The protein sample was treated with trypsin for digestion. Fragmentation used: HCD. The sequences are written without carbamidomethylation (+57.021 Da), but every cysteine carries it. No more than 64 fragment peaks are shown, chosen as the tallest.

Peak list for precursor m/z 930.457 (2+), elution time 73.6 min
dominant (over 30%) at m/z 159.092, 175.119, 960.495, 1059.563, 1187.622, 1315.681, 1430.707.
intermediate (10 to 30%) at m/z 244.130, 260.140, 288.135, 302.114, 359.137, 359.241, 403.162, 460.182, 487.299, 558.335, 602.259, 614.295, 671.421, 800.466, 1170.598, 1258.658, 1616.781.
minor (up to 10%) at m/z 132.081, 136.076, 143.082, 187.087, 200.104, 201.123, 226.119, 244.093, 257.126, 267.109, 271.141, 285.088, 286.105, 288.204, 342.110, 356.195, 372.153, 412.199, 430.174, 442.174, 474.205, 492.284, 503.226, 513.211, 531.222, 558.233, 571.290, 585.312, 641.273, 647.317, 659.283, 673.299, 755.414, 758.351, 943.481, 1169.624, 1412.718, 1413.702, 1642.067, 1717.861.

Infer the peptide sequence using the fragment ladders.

Given a precursor m/z of 930.457 and a charge of 2+, the neutral mass equals 1858.899 Da.

y ladder (C-terminus first), start = water + proton (19.018):
y1 175.119: +156.101 = R
y2 288.204: +113.085 = L/I
y3 359.241: +71.037 = A
y4 487.299: +128.058 = Q
y5 558.335: +71.036 = A
y6 671.421: +113.086 = L/I
y7 800.466: +129.045 = E
y8 960.495: +160.029 = C(+57.02)
y9 1059.563: +99.068 = V
y10 1187.622: +128.059 = Q
y11 1258.658: +71.036 = A
y12 1315.681: +57.023 = G
y13 1430.707: +115.026 = D
y14 1616.781: +186.074 = W
From the last y ion to the intact peptide (MH+): 243.13 = a mass that would fit D + K, or R + S

For the b series, read from the N-terminus and start from a proton (1.007):
b? 143.082: +142.075 = a gap consistent with A + A
b? 244.130: +101.048 = T
b? 602.259: +358.129 = residues not identified by this step
b? 673.299: +71.040 = A

From these steps alone: <gap 142.075>TWDGAQVCELAQALR. L stands for leucine or isoleucine, which have the same mass.

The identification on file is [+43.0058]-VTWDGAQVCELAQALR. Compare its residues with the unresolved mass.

The gap of 142.075 is [+43.0058]-V, calculated 142.074.
The peptide's calculated mass is 1858.900 Da.

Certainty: confident, 99%
Marked peaks:
* 175.119 = y1
* 288.204 = y2
* 359.241 = y3
* 487.299 = y4
* 558.335 = y5
* 671.421 = y6
* 800.466 = y7
* 960.495 = y8
* 1059.563 = y9
* 1187.622 = y10
* 1258.658 = y11
* 1315.681 = y12
* 1430.707 = y13
* 1616.781 = y14
* 143.082 = b1
* 244.130 = b2
* 602.259 = b5
* 673.299 = b6
* 1170.598 = y10-NH3
* 585.312 = y10-H2O(2+)
* 226.119 = b2-H2O
* 412.199 = b3-H2O
* 200.104 = int(AQ)
* 244.093 = int(DGA)
* 257.126 = int(GAQ)
* 260.140 = int(TW-CO)
* 271.141 = int(AQA)
* 288.135 = int(TW)
* 302.114 = int(WD)
* 356.195 = int(GAQV)
* 359.137 = int(WDG)
* 372.153 = int(DGAQ)
* 403.162 = int(TWD)
* 430.174 = int(WDGA)
* 460.182 = int(TWDG)
* 474.205 = int(CELA)
* 159.092 = imm(W)